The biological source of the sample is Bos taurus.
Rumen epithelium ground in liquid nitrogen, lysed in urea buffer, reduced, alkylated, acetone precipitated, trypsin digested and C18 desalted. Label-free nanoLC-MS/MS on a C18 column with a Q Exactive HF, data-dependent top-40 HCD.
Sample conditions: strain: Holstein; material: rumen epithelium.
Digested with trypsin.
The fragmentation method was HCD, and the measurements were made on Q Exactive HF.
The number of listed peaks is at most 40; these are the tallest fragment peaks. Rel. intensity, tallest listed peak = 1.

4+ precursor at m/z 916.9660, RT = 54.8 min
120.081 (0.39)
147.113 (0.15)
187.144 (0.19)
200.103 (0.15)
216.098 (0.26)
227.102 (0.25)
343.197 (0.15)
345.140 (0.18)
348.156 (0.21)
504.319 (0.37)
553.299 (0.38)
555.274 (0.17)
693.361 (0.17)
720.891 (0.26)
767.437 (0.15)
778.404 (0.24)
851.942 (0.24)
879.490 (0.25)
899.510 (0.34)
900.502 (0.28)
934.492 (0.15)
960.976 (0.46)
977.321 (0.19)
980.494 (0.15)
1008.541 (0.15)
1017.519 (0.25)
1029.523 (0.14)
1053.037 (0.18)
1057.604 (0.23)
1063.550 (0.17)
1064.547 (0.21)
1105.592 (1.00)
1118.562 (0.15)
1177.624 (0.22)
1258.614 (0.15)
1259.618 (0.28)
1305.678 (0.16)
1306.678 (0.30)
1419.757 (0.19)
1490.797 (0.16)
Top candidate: GIGTVTFEQSIEAVQAISMFN[Deamidated]GQLLFDRPMHVK
Certainty: probable
PTMs: deamidation on N21
Calculated mass: 3663.8429 Da
Precursor mass error: -2.2 ppm
Intensity explained: 27%
Backbone bonds with an ion: 9 of 32
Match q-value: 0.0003
Measured neutral mass: 3663.835 Da
Order taken from the database: G1-Q15, S18-M19, G22-L25, F26-D27, R28-V32
Ion assignments:
120.081 (0.39) = imm F
147.113 (0.15) = y1
187.144 (0.19) = none
200.103 (0.15) = none
216.098 (0.26) = none
227.102 (0.25) = none
343.197 (0.15) = none
345.140 (0.18) = int EQS
348.156 (0.21) = none
504.319 (0.37) = none
553.299 (0.38) = none
555.274 (0.17) = none
693.361 (0.17) = none
720.891 (0.26) = y12^2
767.437 (0.15) = y6
778.404 (0.24) = y13^2
851.942 (0.24) = y14^2
879.490 (0.25) = none
899.510 (0.34) = none
900.502 (0.28) = none
934.492 (0.15) = none
960.976 (0.46) = y16^2
977.321 (0.19) = none
980.494 (0.15) = none
1008.541 (0.15) = none
1017.519 (0.25) = y17^2
1029.523 (0.14) = y8
1053.037 (0.18) = y18^2
1057.604 (0.23) = none
1063.550 (0.17) = none
1064.547 (0.21) = none
1105.592 (1.00) = none
1118.562 (0.15) = none
1177.624 (0.22) = none
1258.614 (0.15) = none
1259.618 (0.28) = none
1305.678 (0.16) = none
1306.678 (0.30) = none
1419.757 (0.19) = none
1490.797 (0.16) = none